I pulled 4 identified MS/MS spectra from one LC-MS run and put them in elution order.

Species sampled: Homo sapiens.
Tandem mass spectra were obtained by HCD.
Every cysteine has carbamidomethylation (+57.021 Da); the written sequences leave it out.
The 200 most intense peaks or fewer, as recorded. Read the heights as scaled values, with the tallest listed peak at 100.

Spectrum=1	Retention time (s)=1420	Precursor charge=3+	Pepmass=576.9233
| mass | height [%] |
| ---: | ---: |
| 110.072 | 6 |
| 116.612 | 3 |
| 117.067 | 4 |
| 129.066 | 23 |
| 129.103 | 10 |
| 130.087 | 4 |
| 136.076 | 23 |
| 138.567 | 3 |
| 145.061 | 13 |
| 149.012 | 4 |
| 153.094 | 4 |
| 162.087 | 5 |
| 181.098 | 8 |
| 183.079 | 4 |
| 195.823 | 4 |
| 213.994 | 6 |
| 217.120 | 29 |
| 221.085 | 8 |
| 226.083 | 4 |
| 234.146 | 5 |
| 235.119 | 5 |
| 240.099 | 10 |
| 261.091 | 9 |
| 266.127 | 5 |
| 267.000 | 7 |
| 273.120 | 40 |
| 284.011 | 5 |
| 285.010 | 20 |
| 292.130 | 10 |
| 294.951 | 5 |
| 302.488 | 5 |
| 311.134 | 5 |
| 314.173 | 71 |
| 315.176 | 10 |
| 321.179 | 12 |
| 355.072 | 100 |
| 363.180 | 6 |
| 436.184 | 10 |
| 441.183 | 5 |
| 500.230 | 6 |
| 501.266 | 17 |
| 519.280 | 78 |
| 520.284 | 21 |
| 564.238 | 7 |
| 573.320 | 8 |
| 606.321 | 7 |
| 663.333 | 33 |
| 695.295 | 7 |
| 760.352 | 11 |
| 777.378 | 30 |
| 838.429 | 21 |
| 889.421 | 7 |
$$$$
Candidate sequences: {"SGQYQMEQNGSPTSSK": 0.99}
Modifications: none; Calculated mass: 1727.7421 Da; Error: +3.5 ppm; Bonds covered: 9 of 15; Protein match: Raftlin-2 (RFTN2, Q52LD8)
Assigned peaks: 234.146 is y2 | 321.179 is y3 | 519.280 is y5 | 663.333 is y7 | 777.378 is y8 | 145.061 is b2 | 273.120 is b3 | 436.184 is b4 | 564.238 is b5 | 129.103 is y1-H2O | 130.087 is y1-NH3 | 217.120 is y2-NH3 | 501.266 is y5-H2O | 760.352 is y8-NH3 | 117.067 is a2 | 261.091 is internal ME | 292.130 is internal QY | 136.076 is Y immonium | 520.284 is y5 iso1

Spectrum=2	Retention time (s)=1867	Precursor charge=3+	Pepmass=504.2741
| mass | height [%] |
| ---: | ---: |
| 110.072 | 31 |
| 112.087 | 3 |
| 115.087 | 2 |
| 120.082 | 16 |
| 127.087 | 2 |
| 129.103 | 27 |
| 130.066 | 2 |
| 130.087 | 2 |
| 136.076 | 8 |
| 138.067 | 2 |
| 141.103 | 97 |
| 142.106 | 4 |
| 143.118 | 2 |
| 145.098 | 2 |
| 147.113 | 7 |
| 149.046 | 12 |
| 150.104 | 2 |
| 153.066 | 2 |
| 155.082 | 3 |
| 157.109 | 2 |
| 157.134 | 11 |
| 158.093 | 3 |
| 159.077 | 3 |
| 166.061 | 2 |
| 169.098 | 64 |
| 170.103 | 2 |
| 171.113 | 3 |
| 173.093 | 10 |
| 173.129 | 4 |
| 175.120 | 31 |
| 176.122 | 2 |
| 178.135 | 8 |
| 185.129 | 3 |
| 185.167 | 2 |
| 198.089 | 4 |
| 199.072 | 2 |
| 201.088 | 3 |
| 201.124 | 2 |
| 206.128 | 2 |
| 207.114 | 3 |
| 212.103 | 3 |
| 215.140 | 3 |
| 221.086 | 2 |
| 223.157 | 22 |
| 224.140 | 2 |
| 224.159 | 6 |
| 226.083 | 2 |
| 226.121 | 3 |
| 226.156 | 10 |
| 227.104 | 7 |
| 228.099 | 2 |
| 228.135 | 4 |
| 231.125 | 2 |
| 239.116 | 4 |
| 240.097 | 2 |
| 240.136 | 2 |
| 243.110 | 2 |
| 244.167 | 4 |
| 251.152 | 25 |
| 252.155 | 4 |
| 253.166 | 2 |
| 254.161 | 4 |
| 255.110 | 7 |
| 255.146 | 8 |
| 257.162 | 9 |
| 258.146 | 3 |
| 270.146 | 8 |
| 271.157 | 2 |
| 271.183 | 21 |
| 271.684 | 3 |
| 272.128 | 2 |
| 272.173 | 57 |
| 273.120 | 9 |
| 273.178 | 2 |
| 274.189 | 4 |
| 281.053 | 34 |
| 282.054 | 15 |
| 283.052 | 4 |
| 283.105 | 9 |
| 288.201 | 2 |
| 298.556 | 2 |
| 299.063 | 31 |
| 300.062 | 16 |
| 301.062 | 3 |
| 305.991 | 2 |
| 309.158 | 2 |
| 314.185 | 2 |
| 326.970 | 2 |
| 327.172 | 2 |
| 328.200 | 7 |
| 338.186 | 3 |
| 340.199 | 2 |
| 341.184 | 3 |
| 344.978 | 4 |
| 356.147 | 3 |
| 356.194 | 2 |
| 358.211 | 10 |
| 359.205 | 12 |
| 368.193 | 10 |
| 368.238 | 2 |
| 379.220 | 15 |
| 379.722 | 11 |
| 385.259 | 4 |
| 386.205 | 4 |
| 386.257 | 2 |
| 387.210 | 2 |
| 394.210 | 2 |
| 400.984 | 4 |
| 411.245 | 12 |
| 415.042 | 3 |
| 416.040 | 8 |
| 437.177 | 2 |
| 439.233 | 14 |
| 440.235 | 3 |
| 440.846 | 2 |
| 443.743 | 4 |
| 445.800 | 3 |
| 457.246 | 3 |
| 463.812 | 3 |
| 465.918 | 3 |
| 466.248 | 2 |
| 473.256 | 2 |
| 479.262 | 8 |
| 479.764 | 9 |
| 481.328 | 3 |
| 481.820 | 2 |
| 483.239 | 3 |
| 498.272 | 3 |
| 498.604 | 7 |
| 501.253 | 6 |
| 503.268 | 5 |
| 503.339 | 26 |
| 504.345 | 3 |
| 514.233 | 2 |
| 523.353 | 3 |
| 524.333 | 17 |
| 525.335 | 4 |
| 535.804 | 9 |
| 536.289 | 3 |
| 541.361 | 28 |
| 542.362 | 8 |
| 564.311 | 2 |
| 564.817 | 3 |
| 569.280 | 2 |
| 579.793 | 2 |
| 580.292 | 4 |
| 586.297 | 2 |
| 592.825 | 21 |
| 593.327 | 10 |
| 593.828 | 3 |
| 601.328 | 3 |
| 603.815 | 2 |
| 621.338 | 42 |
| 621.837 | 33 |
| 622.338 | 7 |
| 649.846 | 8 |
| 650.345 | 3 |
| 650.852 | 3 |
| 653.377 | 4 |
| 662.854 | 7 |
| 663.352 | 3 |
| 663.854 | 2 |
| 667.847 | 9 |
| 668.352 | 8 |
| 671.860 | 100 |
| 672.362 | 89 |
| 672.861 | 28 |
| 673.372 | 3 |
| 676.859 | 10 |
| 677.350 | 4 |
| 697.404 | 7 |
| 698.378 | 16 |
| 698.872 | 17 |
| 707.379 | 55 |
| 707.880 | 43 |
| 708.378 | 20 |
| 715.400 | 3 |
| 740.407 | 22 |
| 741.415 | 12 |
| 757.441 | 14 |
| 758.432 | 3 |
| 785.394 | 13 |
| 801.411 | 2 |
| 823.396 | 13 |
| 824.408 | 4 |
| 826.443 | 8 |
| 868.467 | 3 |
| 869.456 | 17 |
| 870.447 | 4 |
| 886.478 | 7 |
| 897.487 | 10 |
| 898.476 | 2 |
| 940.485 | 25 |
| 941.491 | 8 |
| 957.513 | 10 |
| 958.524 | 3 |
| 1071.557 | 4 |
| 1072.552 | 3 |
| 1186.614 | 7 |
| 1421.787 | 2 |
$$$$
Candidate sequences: {"PATGGGLAESELRPR": 0.99}
Modifications: none; Calculated mass: 1509.7900 Da; Error: +7.0 ppm; Bonds covered: 12 of 14; Protein match: Protein O-mannosyl-transferase 2 (POMT2, Q9UKY4)
Assigned peaks: 175.120 is y1 | 272.173 is y2 | 541.361 is y4 | 271.183 is y4++ | 757.441 is y6 | 379.220 is y6++ | 886.478 is y7 | 443.743 is y7++ | 957.513 is y8 | 479.262 is y8++ | 535.804 is y9++ | 564.311 is y10++ | 592.825 is y11++ | 621.338 is y12++ | 671.860 is y13++ | 707.379 is y14++ | 169.098 is b2 | 270.146 is b3 | 157.109 is y1-H2O | 158.093 is y1-NH3 | 254.161 is y2-H2O | 255.146 is y2-NH3 | 411.245 is y3-NH3 | 206.128 is y3-NH3++ | 523.353 is y4-H2O | 524.333 is y4-NH3 | 653.377 is y5-NH3 | 740.407 is y6-NH3 | 868.467 is y7-H2O | 869.456 is y7-NH3 | 940.485 is y8-NH3 | 662.854 is y13-H2O++ | 698.378 is y14-H2O++ | 698.872 is y14-NH3++ | 309.158 is b4-H2O | 536.289 is b7-H2O | 823.396 is b10-H2O | 141.103 is a2 | 498.272 is parent-H2O+++ | 143.118 is internal GL-CO | 145.098 is internal AT-CO | 155.082 is internal AT-H2O | 157.134 is internal LA-CO | 159.077 is internal TG | 171.113 is internal GL | 173.093 is internal AT | 185.129 is internal LA | 201.088 is internal AE | 228.135 is internal GGL | 273.120 is internal TGGG | 112.087 is R-NH3 immonium | 142.106 is a2 iso1 | 170.103 is b2 iso1 | 176.122 is y1 iso1 | 271.684 is y4++ iso1 | 273.178 is y2 iso1 | 379.722 is y6++ iso1 | 479.764 is y8++ iso1 | 525.335 is y4-NH3 iso1 | 542.362 is y4 iso1 | 564.817 is y10++ iso1 | 593.327 is y11++ iso1 | 593.828 is y11++ iso2 | 621.837 is y12++ iso1 | 622.338 is y12++ iso2 | 663.352 is y13-H2O++ iso1 | 663.854 is y13-H2O++ iso2 | 672.362 is y13++ iso1 | 672.861 is y13++ iso2 | 707.880 is y14++ iso1 | 708.378 is y14++ iso2 | 741.415 is y6-NH3 iso1 | 941.491 is y8-NH3 iso1 | 958.524 is y8 iso1

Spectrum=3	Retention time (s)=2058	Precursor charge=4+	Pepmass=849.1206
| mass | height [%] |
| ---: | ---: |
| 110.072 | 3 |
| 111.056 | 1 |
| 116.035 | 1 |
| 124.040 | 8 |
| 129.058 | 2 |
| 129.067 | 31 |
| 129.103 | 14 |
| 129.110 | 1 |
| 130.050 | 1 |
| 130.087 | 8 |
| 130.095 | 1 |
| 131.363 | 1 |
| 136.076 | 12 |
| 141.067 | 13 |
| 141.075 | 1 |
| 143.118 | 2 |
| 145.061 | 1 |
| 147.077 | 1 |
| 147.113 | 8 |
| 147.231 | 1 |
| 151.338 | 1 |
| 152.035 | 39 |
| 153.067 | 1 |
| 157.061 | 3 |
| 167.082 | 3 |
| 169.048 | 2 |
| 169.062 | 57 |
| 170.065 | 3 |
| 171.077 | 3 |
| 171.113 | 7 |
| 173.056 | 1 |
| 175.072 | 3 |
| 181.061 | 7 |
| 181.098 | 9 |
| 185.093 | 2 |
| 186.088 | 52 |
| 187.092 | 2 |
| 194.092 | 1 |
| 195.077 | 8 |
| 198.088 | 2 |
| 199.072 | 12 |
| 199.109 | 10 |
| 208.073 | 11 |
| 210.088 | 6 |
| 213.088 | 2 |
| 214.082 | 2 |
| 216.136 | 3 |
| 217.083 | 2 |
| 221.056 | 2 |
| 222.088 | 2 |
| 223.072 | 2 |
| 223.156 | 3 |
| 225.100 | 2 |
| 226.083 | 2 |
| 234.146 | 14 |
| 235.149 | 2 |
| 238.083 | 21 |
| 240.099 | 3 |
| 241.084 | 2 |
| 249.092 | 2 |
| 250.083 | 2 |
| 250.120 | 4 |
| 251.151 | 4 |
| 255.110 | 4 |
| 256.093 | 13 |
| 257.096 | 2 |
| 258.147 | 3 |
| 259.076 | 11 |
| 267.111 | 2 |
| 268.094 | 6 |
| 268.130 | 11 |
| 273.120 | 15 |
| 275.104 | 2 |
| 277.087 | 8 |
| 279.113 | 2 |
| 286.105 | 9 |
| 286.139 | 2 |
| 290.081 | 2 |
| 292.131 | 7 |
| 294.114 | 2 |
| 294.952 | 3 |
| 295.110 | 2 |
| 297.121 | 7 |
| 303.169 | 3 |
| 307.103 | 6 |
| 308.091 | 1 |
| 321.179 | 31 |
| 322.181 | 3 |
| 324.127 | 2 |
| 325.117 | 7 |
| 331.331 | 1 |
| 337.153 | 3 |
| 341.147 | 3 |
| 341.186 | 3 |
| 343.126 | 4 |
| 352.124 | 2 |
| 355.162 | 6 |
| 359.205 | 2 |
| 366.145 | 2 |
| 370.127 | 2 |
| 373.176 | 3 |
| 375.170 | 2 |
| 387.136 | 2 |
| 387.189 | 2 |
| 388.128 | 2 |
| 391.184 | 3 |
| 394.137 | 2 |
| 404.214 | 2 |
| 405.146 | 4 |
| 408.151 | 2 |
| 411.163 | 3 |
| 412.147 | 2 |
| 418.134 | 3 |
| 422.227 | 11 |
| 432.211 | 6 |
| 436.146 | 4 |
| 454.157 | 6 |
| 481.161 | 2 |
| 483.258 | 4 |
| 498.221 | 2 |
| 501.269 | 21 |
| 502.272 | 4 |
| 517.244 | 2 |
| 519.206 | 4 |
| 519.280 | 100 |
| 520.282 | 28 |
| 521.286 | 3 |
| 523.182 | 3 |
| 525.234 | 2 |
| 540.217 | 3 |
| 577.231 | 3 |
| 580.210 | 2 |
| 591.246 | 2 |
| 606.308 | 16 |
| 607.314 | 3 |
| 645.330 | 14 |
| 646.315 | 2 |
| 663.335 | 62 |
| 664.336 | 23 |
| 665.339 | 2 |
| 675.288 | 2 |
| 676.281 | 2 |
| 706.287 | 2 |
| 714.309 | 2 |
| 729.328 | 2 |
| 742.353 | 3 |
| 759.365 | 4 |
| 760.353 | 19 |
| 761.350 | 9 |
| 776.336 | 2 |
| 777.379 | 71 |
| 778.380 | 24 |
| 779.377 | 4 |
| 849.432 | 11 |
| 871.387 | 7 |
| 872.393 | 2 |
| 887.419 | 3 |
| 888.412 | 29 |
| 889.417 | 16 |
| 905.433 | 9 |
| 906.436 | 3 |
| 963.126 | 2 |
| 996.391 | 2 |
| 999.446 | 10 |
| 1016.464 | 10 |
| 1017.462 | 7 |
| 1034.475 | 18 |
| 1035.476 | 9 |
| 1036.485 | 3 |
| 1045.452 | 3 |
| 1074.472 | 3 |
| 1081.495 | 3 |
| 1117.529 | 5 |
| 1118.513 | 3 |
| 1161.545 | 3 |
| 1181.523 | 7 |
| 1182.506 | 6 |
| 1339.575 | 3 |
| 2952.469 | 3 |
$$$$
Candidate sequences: {"GQSSESGIEEELHHESGQYQM[Oxidation]EQNGSPTSSK": 0.90}
Modifications: oxidation on M21; Calculated mass: 3392.4335 Da; Error: +5.8 ppm; Bonds covered: 14 of 30; Protein match: Raftlin-2 (RFTN2, Q52LD8)
Assigned peaks: 147.113 is y1 | 234.146 is y2 | 321.179 is y3 | 422.227 is y4 | 519.280 is y5 | 606.308 is y6 | 663.335 is y7 | 777.379 is y8 | 905.433 is y9 | 1034.475 is y10 | 1181.523 is y11 | 1074.472 is y19++ | 186.088 is b2 | 273.120 is b3 | 129.103 is y1-H2O | 130.087 is y1-NH3 | 216.136 is y2-H2O | 303.169 is y3-H2O | 404.214 is y4-H2O | 501.269 is y5-H2O | 645.330 is y7-H2O | 759.365 is y8-H2O | 760.353 is y8-NH3 | 887.419 is y9-H2O | 888.412 is y9-NH3 | 1016.464 is y10-H2O | 169.062 is b2-NH3 | 255.110 is b3-H2O | 256.093 is b3-NH3 | 343.126 is b4-NH3 | 143.118 is internal GI-CO | 145.061 is internal SG | 147.077 is internal SS-CO | 157.061 is internal SS-H2O | 167.082 is internal SP-H2O | 171.113 is internal GI | 175.072 is internal SS | 181.098 is internal PT-H2O | 185.093 is internal SP | 199.072 is internal SE-H2O | 199.109 is internal PT | 217.083 is internal SE | 223.156 is internal LH-CO | 249.092 is internal M[Oxidation]E-CO | 251.151 is internal LH | 258.147 is internal SGI | 259.076 is internal M[Oxidation]E-H2O | 267.111 is internal HE | 268.130 is internal SPT-H2O | 277.087 is internal M[Oxidation]E | 286.139 is internal SPT | 292.131 is internal QY | 373.176 is internal SPTS | 387.136 is internal QM[Oxidation]E-H2O | 387.189 is internal ESGI | 405.146 is internal QM[Oxidation]E | 411.163 is internal HESG | 110.072 is H immonium | 136.076 is Y immonium | 170.065 is b2-NH3 iso1 | 187.092 is b2 iso1 | 235.149 is y2 iso1 | 257.096 is b3-NH3 iso1 | 322.181 is y3 iso1 | 502.272 is y5-H2O iso1 | 520.282 is y5 iso1 | 521.286 is y5 iso2 | 607.314 is y6 iso1 | 664.336 is y7 iso1 | 665.339 is y7 iso2 | 761.350 is y8-NH3 iso1 | 778.380 is y8 iso1 | 779.377 is y8 iso2 | 889.417 is y9-NH3 iso1 | 906.436 is y9 iso1 | 1017.462 is y10-H2O iso1 | 1035.476 is y10 iso1 | 1036.485 is y10 iso2

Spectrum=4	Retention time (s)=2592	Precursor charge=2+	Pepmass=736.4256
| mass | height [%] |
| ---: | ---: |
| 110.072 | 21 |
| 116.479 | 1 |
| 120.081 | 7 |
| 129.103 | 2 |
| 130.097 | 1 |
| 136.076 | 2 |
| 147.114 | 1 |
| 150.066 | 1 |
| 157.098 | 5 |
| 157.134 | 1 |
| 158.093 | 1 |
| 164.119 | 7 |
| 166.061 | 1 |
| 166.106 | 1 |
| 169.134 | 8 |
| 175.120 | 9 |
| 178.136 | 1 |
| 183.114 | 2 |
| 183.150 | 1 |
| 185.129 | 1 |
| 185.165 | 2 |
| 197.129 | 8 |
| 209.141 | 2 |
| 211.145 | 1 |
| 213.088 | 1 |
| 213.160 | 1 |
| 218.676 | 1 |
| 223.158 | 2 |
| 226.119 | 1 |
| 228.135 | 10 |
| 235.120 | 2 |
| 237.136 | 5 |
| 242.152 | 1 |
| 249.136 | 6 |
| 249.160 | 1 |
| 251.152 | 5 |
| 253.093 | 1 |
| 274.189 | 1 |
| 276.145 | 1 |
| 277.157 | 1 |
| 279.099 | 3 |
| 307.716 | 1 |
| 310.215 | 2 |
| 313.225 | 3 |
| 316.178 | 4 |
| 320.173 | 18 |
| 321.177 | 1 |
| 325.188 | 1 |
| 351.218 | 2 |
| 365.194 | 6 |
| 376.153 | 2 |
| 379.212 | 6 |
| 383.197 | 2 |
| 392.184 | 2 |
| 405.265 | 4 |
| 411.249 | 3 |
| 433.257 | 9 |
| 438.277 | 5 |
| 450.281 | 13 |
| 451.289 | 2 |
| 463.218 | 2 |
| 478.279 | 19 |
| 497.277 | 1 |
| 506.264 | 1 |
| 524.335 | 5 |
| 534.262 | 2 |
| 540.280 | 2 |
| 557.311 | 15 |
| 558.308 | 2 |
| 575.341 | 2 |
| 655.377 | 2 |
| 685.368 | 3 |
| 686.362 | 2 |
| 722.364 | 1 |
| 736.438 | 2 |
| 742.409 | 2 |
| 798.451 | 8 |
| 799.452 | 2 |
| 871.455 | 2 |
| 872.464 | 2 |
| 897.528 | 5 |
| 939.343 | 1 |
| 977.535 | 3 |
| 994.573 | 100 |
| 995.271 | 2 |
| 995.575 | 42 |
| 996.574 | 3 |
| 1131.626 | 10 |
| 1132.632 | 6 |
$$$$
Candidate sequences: {"VGAIHPVIQPVGQ[Deamidated]R": 0.99}
Modifications: deamidation on Q13; Calculated mass: 1470.8307 Da; Error: +4.0 ppm; Bonds covered: 9 of 13; Protein match: Raftlin-2 (RFTN2, Q52LD8)
Assigned peaks: 175.120 is y1 | 557.311 is y5 | 685.368 is y6 | 798.451 is y7 | 897.528 is y8 | 994.573 is y9 | 1131.626 is y10 | 157.098 is b2 | 228.135 is b3 | 478.279 is b5 | 158.093 is y1-NH3 | 540.280 is y5-NH3 | 977.535 is y9-NH3 | 129.103 is a2 | 450.281 is a5 | 157.134 is internal AI-CO | 169.134 is internal PV-CO | 185.129 is internal AI | 185.165 is internal VI-CO | 197.129 is internal PV | 213.160 is internal VI | 223.158 is internal IH-CO | 226.119 is internal QP | 235.120 is internal HP | 242.152 is internal IQ | 251.152 is internal IH | 310.215 is internal PVI | 325.188 is internal QPV | 379.212 is internal GAIH | 383.197 is internal PVGQ[Deamidated] | 110.072 is H immonium | 799.452 is y7 iso1 | 995.575 is y9 iso1 | 996.574 is y9 iso2 | 1132.632 is y10 iso1